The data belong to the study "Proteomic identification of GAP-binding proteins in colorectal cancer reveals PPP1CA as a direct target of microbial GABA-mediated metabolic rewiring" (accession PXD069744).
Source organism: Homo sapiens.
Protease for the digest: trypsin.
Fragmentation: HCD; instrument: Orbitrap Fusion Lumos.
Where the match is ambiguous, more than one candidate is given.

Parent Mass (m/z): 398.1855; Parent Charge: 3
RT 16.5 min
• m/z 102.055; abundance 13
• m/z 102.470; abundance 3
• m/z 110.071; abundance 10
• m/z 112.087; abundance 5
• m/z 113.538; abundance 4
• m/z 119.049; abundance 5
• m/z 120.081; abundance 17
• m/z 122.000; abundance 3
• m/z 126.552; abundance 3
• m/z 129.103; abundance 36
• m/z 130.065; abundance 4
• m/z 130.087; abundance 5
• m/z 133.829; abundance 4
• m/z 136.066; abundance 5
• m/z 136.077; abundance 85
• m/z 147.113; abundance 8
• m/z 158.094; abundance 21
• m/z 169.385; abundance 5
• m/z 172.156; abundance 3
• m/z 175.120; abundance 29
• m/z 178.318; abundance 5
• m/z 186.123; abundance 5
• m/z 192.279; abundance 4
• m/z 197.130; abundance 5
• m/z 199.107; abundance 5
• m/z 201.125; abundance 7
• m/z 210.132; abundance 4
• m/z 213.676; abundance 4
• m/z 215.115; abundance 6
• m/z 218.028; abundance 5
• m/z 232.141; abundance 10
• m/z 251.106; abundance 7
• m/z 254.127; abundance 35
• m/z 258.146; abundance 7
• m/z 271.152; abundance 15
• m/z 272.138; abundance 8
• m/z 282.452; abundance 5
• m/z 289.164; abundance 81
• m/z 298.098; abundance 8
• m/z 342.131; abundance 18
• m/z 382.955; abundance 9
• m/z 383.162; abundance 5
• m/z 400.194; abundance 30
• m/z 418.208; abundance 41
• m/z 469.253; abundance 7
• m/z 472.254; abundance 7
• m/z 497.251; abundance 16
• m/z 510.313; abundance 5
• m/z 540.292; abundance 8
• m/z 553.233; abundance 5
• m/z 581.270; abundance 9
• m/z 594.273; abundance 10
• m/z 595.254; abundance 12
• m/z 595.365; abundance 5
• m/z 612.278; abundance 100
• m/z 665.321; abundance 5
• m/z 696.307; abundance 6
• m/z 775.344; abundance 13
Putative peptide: NRPEDYQ(+0.98)GGR
Confidence: 99%
Could also be: none
Mods: deamidation on Q7
Molecular formula: C48H73N17O19
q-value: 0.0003
Organism: Homo sapiens
What each peak is: E immonium 102.055; R-NH3 immonium 112.087; Y immonium 136.077; y1-NH3 158.094; y1 175.120; y2-NH3 215.115; y2 232.141; b2-NH3 254.127; b2 271.152; y3-NH3 272.138; y3 289.164; internal-PED 342.131; y4-H2O 400.194; y4 418.208; a4 469.253; b4 497.251; y5 581.270; b5-H2O 594.273; b5-NH3 595.254; b5 612.278; y6 696.307; b6 775.344